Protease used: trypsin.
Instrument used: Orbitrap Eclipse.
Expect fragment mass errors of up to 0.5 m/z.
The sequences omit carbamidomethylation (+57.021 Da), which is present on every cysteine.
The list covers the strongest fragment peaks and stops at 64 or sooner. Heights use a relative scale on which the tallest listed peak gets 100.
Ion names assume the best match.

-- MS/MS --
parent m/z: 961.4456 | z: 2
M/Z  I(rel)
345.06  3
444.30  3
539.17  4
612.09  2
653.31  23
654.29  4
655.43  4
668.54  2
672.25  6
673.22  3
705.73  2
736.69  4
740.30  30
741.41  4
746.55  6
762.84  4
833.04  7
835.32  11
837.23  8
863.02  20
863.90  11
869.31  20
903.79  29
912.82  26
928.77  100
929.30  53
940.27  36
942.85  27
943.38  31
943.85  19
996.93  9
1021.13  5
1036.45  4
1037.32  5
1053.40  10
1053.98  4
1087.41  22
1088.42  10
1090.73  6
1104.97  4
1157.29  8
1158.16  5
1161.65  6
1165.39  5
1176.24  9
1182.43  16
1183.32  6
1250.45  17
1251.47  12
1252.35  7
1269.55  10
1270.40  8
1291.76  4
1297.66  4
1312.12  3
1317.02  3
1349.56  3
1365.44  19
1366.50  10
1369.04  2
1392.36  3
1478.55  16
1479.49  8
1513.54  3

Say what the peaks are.
345.06 = b3; 653.31 = y5; 672.25 = b6; 673.22 = b6 13C; 740.30 = y6; 741.41 = y6 13C; 835.32 = b7; 869.31 = y7; 940.27 = y8; 1036.45 = b9-NH3; 1053.40 = b9; 1087.41 = y9; 1088.42 = y9 13C; 1165.39 = b10-NH3; 1182.43 = b10; 1183.32 = b10 13C; 1250.45 = y10; 1269.55 = b11; 1270.40 = b11 13C; 1349.56 = b12-NH3; 1365.44 = y11; 1478.55 = y12; 1479.49 = y12 13C; 1513.54 = b13

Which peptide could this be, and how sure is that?
TENVLDYFAESPFFDK [99%]

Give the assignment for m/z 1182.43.
At m/z 1182.43: b10, corresponding to the first 10 residues (TENVLDYFAE), charge 1+.

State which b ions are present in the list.
b3, b6, b7, b9, b10, b11 and b13.